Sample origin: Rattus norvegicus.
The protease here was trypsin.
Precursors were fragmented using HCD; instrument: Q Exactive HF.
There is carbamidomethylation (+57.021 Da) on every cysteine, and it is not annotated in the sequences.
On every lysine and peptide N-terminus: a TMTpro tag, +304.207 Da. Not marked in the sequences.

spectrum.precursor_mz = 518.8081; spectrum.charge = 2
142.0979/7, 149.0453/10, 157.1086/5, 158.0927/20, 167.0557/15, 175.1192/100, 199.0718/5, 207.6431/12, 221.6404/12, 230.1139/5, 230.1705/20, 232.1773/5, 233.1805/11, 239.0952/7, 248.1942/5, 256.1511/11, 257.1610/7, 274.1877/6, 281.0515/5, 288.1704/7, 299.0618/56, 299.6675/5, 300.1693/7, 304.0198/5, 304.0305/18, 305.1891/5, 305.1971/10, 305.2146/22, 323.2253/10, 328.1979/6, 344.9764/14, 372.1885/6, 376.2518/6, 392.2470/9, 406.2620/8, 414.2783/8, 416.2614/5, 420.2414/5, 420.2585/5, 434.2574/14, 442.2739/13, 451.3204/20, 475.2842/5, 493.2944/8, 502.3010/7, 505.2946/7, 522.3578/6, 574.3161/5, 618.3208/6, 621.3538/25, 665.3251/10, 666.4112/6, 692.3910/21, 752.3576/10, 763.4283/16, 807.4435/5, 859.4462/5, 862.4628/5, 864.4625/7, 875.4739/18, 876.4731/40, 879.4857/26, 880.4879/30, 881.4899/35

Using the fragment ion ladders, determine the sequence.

The precursor m/z of 518.8081 at charge 2+ translates to a neutral mass of 1035.602 Da.

Beginning at water plus a proton (19.018), read the y ions from the C-terminus:
y1 175.1192: +156.1014 = R
y2 274.1877: +99.0685 = V
y4 416.2614: +142.0737 = maybe A + A
The last y ion falls 620.35 short of MH+, which corresponds to a gap (could be C(+57.02) + R, after taking off the terminal +304.21, in either order)

The b ions, taken from the N-terminus, build up from a proton (1.007):
b1 392.2470: +391.2397 = S with the terminal +304.21
b2 493.2944: +101.0474 = T
b3 621.3538: +128.0594 = Q
b4 692.3910: +71.0372 = A
b5 763.4283: +71.0373 = A
Delta (MH+ - H2O - last b): 255.17 = a gap (could be R + V, in either order)

The matching sequence is STQAAVR, which has a calculated mass of 1035.600 Da.

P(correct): 99%
Peaks accounted for:
157.1086 → y1-H2O
158.0927 → y1-NH3
175.1192 → y1
257.1610 → y2-NH3
274.1877 → y2
305.2146 → intact tag
328.1979 → y3-NH3
372.1885 → internal TQAA
392.2470 → b1
416.2614 → y4
475.2842 → b2-H2O
493.2944 → b2
621.3538 → b3
692.3910 → b4
763.4283 → b5